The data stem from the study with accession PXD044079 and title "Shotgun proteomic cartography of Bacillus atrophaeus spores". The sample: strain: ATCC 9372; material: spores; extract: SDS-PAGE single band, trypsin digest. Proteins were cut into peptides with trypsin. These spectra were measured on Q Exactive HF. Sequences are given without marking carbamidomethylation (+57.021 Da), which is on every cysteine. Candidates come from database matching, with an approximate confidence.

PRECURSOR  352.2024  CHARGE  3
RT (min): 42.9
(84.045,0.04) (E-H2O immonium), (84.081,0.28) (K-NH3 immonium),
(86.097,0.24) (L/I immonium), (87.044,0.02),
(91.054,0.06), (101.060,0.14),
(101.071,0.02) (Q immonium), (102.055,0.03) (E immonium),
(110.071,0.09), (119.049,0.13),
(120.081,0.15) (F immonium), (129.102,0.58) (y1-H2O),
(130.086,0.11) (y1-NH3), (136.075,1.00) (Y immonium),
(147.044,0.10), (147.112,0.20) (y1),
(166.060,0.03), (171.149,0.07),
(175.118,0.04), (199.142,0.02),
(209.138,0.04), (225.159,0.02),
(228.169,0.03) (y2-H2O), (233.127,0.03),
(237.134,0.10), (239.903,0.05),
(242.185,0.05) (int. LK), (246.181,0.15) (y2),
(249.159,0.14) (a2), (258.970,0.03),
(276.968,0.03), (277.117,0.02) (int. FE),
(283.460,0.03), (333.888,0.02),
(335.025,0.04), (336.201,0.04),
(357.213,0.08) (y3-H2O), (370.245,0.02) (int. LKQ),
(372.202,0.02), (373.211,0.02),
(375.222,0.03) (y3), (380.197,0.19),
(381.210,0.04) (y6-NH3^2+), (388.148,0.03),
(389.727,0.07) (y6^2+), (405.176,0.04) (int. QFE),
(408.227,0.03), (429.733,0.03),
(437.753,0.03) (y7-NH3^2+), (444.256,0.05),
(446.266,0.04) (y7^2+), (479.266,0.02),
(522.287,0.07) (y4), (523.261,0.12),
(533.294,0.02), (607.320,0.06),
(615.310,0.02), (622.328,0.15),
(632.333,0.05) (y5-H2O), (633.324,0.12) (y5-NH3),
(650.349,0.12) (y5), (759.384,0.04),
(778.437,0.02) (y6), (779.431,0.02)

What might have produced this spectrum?
* YLKQFEVK	0.99

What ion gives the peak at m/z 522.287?
At m/z 522.287: y4, corresponding to the last 4 residues (FEVK), charge 1+.

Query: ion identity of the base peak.
The signal at m/z 136.075 corresponds to Y immonium, namely the immonium ion of tyrosine.

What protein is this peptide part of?
Glycerol-3-phosphate dehydrogenase (BATR1942_02250, A0ABM5LUL1), residues 73 to 80.

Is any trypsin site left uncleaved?
The count is 1, after K3.